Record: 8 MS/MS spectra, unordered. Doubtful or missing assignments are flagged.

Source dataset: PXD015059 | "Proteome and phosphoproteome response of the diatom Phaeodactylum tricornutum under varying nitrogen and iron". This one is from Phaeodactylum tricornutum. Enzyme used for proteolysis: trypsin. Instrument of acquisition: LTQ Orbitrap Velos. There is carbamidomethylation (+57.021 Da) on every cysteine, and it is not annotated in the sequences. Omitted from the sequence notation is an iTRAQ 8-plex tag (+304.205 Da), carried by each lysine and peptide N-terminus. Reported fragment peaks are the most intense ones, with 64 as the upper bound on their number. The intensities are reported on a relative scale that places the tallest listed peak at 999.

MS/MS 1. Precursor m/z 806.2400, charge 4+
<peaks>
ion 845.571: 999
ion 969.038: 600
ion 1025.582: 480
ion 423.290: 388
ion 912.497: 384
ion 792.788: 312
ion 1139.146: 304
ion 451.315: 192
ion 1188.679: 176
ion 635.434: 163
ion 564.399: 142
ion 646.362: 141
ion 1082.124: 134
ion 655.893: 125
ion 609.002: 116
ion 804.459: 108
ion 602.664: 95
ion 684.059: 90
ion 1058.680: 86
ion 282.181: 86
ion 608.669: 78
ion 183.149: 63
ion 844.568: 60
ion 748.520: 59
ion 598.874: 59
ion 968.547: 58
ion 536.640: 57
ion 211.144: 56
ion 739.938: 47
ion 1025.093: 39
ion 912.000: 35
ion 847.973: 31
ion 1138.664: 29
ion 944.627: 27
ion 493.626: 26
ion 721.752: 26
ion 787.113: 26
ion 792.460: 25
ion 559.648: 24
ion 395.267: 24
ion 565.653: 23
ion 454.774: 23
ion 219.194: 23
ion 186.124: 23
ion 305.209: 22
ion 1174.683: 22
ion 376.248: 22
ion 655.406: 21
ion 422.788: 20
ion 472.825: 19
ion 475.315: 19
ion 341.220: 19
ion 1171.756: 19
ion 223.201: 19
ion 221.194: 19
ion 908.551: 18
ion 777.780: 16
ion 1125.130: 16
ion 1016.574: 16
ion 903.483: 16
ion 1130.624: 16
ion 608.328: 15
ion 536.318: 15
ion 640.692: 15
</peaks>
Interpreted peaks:
y1	451.315
y2	564.399
y3	635.434
y4	748.520
y5	845.571
y5²⁺	423.290
y6²⁺	472.825
y7	1058.680
y8	1171.756
b1	376.248
b2	475.315
b6²⁺	598.874
b7²⁺	655.893
b9²⁺	739.938
b10²⁺	804.459
b11²⁺	847.973
b12²⁺	912.497
b13²⁺	969.038
b14²⁺	1025.582
b15²⁺	1082.124
b16²⁺	1139.146
b17²⁺	1188.679
b12-H2O²⁺	903.483
b14-H2O²⁺	1016.574
b16-NH3²⁺	1130.624
int PL-CO	183.149
int PL	211.144
int PLA	282.181
cleaved tag	305.209
Suggested sequence: AVSTTKNPAESEIIINVPLAIK selected as M+1
Confidence: 99%
Competing matches: none found
Measured neutral mass: 3220.931 Da (M+1 peak)

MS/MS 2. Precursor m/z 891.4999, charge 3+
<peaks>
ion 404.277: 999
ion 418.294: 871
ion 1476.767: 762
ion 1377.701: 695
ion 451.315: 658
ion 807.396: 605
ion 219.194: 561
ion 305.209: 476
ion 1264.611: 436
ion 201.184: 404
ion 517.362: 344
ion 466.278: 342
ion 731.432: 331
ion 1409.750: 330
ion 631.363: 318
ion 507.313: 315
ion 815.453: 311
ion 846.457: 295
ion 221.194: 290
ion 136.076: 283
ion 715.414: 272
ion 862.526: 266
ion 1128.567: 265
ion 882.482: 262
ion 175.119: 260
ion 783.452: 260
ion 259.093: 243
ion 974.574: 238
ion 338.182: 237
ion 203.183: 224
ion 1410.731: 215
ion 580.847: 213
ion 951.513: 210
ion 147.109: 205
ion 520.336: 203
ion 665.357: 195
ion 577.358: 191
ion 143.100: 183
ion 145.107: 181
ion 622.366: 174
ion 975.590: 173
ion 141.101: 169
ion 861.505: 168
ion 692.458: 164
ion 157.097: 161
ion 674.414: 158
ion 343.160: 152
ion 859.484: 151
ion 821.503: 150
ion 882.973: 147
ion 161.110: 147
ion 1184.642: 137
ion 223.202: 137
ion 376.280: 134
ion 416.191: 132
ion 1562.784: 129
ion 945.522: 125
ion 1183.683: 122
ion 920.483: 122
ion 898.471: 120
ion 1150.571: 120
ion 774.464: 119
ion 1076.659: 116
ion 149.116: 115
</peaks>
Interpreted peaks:
y1	175.119
y4	466.278
y7	783.452
y8	898.471
y10	1128.567
y13	1409.750
b3²⁺	507.313
b4²⁺	580.847
b5²⁺	631.363
b7²⁺	715.414
b5-H2O²⁺	622.366
cleaved tag	305.209
Suggested sequence: KFEFTPALTEDGIFPPPR selected as M+2
Confidence: 99%
Competing matches: none found
From protein: NADH:ubiquinone reductase (non-electrogenic) (PTTT1_LOCUS53510, A0A8J9TFD5)
Protein positions: 535-552
Measured neutral mass: 2671.478 Da (M+2 peak)

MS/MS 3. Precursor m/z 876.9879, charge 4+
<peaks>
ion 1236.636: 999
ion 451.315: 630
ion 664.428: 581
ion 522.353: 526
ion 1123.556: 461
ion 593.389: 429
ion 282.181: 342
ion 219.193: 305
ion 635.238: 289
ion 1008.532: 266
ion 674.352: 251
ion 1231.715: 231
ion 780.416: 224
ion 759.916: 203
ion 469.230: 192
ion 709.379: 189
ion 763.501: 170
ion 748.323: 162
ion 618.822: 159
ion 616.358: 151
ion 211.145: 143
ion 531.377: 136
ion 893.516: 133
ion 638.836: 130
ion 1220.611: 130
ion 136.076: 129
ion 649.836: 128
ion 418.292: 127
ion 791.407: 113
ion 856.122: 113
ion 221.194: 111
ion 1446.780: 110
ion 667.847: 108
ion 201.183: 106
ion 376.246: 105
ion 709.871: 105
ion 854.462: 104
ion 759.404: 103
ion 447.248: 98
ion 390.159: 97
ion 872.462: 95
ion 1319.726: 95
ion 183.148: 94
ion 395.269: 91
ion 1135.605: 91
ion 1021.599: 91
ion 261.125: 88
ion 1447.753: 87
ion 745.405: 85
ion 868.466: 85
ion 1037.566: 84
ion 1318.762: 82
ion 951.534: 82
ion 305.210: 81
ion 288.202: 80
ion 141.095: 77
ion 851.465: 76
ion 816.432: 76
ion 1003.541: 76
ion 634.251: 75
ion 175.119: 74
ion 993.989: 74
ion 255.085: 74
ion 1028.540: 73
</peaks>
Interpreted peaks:
y1	451.315
y2	522.353
y3	593.389
y4	664.428
y5	763.501
y9	1231.715
y9²⁺	616.358
y10	1318.762
b1	376.246
b4	709.379
b5	780.416
b6	893.516
b7	1008.532
b8	1123.556
b9	1236.636
b11	1446.780
precursor-NH3⁴⁺	872.462
int IP-CO	183.148
int IP	211.145
int PLA	282.181
int PIEE	469.230
cleaved tag	305.210
Suggested sequence: AFADALDDIPLALAENAGLSPIEEVAAAK selected as M+1
Confidence: 90%
Competing matches: AFADALDDIPLALAEN[Deamidated]AGLSPIEEVAAAK (prob. 10%)
The 1 Da shift has two readings: isotope or deamidation.
From protein: T-complex protein 1 subunit epsilon (PHATRDRAFT_21430, B7G2T8)
Protein positions: 446-474
Measured neutral mass: 3503.922 Da (M+1 peak)

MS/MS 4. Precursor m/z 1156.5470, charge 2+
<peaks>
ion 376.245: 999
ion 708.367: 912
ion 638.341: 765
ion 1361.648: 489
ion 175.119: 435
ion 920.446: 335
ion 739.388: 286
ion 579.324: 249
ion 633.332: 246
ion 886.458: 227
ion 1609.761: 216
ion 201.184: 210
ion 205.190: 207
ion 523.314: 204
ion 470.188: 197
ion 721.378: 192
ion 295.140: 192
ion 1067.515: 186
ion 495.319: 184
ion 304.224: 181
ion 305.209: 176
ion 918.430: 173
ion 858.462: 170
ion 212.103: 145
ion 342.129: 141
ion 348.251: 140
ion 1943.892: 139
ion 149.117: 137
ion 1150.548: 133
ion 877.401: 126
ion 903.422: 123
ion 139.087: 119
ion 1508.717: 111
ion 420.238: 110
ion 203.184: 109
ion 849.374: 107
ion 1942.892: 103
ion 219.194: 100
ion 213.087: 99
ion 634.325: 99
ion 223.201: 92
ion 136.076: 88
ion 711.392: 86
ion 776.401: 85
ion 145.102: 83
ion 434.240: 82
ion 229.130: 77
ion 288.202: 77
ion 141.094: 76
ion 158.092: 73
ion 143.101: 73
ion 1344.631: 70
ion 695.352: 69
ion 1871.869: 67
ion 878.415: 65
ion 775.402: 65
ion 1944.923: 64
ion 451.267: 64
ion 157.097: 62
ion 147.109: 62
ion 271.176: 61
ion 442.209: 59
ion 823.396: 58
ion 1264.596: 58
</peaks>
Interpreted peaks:
y1	175.119
y2	288.202
y3	451.267
y4	579.324
y5	708.367
y6	823.396
y7	920.446
y8	1067.515
b1	376.245
b2	523.314
b3	638.341
b4	739.388
b5	886.458
y1-NH3	158.092
y2-NH3	271.176
y3-NH3	434.240
y7-NH3	903.422
y9-CH4SO	1150.548
y10-CH4SO	1264.596
y11-CH4SO	1361.648
y12-CH4SO	1508.717
y13-CH4SO	1609.761
y15-CH4SO	1871.869
b4-H2O	721.378
a1	348.251
a2	495.319
a4	711.392
a5	858.462
int PN	212.103
int PD	213.087
int PDE	342.129
int PDEQ	470.188
imm Y	136.076
Suggested sequence: AFDTFPNM[Oxidation]FPDEQYLR selected as M+1
Confidence: 60%
Competing matches: AFDTFPN[Deamidated]M[Oxidation]FPDEQYLR (prob. 30%); AFDTFP[Oxidation]NMFPDEQYLR selected as M+1 (prob. 5%)
From protein: Uncharacterized protein (PTTT1_LOCUS40178, A0A8J9TA90)
Protein positions: 53-68
Measured neutral mass: 2311.079 Da (M+1 peak)

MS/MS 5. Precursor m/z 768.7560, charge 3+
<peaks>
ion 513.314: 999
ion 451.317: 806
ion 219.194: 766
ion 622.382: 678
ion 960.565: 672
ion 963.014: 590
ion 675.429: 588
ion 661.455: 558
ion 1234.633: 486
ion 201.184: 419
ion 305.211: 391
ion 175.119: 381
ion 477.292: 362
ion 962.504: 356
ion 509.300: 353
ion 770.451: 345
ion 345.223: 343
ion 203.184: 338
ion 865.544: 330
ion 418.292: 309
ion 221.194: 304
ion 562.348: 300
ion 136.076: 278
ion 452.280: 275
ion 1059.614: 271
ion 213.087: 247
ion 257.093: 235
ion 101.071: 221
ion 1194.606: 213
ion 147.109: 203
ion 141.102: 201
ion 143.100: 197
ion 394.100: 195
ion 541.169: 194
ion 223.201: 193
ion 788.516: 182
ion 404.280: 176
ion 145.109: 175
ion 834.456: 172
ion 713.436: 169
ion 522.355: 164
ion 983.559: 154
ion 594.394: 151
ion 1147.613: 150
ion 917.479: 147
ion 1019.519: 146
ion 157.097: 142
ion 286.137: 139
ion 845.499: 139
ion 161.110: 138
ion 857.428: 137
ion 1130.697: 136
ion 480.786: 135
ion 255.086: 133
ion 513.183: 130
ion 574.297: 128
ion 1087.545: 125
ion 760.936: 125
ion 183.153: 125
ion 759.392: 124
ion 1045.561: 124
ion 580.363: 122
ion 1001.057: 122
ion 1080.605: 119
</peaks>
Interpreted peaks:
y1	175.119
y4	513.314
y6	713.436
y7	770.451
y8	917.479
b3	562.348
b4	675.429
b5	788.516
b7	960.565
int LGD	286.137
imm Q	101.071
cleaved tag	305.211
Suggested sequence: SVALLGDVAQQM[Oxidation]GSIPQIR selected as M+1
Confidence: 60%
Competing matches: SVALLGDVAQ[Deamidated]QM[Oxidation]GSIPQIR (prob. 25%); SVALLGDVAQQ[Deamidated]M[Oxidation]GSIPQIR (prob. 10%)
The 1 Da shift has two readings: isotope or deamidation.
From protein: Importin subunit beta-1/Transportin-1-like TPR repeats domain-containing protein (PTTT1_LOCUS23740, A0A8J9SWF3)
Protein positions: 169-187
Measured neutral mass: 2303.246 Da (M+1 peak)

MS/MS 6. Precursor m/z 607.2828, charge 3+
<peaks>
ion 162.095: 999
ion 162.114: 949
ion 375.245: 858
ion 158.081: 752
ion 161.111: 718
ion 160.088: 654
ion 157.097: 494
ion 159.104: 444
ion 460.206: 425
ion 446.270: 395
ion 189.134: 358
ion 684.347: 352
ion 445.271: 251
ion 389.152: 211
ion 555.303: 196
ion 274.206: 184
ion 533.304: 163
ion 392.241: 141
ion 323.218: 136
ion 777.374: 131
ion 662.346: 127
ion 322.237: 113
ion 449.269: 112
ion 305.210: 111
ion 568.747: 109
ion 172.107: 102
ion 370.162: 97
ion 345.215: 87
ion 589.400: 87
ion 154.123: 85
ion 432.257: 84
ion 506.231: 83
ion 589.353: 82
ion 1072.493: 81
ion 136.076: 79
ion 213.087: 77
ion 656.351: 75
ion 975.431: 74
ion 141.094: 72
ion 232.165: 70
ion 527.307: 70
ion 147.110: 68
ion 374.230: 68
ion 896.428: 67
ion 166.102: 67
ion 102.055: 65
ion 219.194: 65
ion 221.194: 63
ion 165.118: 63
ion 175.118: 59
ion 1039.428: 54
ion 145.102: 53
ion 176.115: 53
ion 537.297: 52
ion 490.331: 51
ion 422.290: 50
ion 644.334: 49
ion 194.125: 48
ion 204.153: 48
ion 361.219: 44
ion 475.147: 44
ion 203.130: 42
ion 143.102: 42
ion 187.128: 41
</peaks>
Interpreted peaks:
y1	175.118
y3	361.219
y4	432.257
y5	533.304
y6	662.346
y7	777.374
y9	1039.428
y10²⁺	568.747
b1	392.241
b2	555.303
b3	684.347
b5	896.428
y3-H2O²⁺	172.107
y6-H2O	644.334
y9-CH4SO	975.431
y10-CH4SO	1072.493
b2-H2O	537.297
a2	527.307
a3	656.351
imm E	102.055
imm Y	136.076
cleaved tag	305.210
Suggested sequence: SYQ[Deamidated]PDM[Oxidation]DETASVR
Confidence: 90%
Competing matches: none found
From protein: Proteasome subunit alpha type (PHATRDRAFT_19004, B7FU90)
Protein positions: 180-192
Measured neutral mass: 1818.827 Da

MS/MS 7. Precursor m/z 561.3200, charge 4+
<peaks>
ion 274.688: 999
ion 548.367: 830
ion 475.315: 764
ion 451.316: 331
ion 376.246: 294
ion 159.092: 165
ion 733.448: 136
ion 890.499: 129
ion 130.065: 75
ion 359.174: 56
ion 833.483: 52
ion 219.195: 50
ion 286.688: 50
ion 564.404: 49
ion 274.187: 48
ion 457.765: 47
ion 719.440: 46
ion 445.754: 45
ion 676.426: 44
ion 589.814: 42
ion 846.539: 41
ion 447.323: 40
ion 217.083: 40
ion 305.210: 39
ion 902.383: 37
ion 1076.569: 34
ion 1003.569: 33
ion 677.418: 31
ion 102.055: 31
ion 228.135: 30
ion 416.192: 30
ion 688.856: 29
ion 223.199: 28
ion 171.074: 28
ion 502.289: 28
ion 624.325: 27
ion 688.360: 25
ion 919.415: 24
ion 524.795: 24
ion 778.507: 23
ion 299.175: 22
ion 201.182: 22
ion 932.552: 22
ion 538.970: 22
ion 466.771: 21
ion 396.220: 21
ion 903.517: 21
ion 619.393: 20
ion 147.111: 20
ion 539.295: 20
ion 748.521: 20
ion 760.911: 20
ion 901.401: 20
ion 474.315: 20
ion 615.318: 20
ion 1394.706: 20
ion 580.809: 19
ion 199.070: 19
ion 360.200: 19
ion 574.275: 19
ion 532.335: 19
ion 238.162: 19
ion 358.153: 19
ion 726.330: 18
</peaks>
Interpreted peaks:
y1	451.316
y2	548.367
y2²⁺	274.688
y4	676.426
y5	733.448
y6	846.539
y12²⁺	760.911
b1	376.246
b2	475.315
b4	719.440
b5	833.483
b6	890.499
b7	1076.569
a2	447.323
int SE-H2O	199.070
int SE	217.083
int LGG	228.135
int PFNG	416.192
imm E	102.055
imm W	159.092
cleaved tag	305.210
Suggested sequence: AVPFNGWTSELGGAPK selected as M+3
Confidence: 99%
Competing matches: none found
From protein: ATP synthase subunit gamma, mitochondrial (PHATRDRAFT_18398, B7FTE2)
Protein positions: 64-79
Measured neutral mass: 2241.251 Da (M+3 peak)

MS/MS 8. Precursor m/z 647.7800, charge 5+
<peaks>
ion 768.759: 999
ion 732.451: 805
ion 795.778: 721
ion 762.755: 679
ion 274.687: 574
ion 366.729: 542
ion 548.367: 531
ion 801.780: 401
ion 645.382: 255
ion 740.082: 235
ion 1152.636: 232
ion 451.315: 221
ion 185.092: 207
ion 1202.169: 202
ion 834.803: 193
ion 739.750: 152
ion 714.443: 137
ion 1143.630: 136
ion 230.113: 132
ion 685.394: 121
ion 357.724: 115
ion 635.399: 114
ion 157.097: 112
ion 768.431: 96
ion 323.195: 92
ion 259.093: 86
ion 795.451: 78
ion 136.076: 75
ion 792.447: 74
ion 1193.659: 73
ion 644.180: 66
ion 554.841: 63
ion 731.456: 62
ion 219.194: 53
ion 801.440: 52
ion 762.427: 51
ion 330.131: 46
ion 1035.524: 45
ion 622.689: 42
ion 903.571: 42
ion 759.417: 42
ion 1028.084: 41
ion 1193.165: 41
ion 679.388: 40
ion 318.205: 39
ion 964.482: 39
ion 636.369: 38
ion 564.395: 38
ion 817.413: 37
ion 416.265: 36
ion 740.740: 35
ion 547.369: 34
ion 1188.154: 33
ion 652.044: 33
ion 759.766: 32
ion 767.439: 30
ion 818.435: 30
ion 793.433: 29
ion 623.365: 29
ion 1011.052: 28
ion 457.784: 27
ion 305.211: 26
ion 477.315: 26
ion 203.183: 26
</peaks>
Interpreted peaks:
y1	451.315
y2	548.367
y2²⁺	274.687
y3	635.399
y3²⁺	318.205
y4	732.451
y4²⁺	366.729
y5²⁺	416.265
y14³⁺	622.689
b4²⁺	554.841
b5²⁺	636.369
b12³⁺	685.394
b13³⁺	739.750
b14²⁺	1152.636
b14³⁺	768.759
b15²⁺	1202.169
b15³⁺	801.780
b16³⁺	834.803
y4-H2O	714.443
y4-H2O²⁺	357.724
b14-H2O²⁺	1143.630
b15-H2O²⁺	1193.165
b15-NH3²⁺	1193.659
int PS-CO	157.097
int PS	185.092
int EE	259.093
imm Y	136.076
cleaved tag	305.211
b13³⁺ iso1	740.082
Suggested sequence: IKEEYPDRILSTYSVVPSPK selected as M+1
Confidence: 99%
Competing matches: none found
Measured neutral mass: 3233.864 Da (M+1 peak)